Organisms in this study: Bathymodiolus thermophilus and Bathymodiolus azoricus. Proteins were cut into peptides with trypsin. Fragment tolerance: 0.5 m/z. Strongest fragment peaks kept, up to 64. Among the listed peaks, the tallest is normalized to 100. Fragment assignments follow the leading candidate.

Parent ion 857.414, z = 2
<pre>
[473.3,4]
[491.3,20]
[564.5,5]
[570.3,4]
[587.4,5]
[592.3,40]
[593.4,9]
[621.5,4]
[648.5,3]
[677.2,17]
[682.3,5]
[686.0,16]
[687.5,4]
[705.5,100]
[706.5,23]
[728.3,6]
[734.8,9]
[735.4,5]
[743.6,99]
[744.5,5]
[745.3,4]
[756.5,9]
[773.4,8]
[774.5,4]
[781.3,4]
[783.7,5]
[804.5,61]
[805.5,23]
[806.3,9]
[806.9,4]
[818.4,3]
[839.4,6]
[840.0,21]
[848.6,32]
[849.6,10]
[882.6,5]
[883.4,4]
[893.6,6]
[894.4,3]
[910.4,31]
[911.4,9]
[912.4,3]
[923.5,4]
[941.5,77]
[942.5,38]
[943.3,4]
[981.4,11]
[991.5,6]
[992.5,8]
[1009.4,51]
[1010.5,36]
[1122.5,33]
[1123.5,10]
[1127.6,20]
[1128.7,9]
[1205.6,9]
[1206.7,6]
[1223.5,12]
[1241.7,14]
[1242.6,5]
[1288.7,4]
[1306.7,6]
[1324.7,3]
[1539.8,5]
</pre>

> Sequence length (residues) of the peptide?
It contains 14 residues.

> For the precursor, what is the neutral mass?
From (m/z − 1.00728) × 2 we get 1712.813 Da.

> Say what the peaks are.
y4 = 491.3, y5 = 592.3, y6 = 705.5, y7 = 804.5, y8 = 941.5, y9 = 1127.6, y9²⁺ = 564.5, y10 = 1241.7, y10²⁺ = 621.5, y11²⁺ = 686.0, y12²⁺ = 743.6, b5 = 587.4, b6 = 773.4, b7 = 910.4, b8 = 1009.4, b9 = 1122.5, b10 = 1223.5, b11 = 1324.7, b13 = 1539.8, y6-H2O = 687.5, y8-H2O = 923.5, b5-NH3 = 570.3, b8-H2O = 991.5, b8-NH3 = 992.5, b10-H2O = 1205.6, b11-H2O = 1306.7, a8 = 981.4, p-H2O²⁺ = 848.6, y5 13C = 593.4, y6 13C = 706.5, b6 13C = 774.5, y7 13C = 805.5, b7 13C = 911.4, y8 13C = 942.5, b8 13C = 1010.5, b9 13C = 1123.5, y9 13C = 1128.7, y10 13C = 1242.6

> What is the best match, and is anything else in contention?
#1 LDDENWHVLTTSQR [almost certain, 99%]

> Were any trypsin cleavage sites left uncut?
None.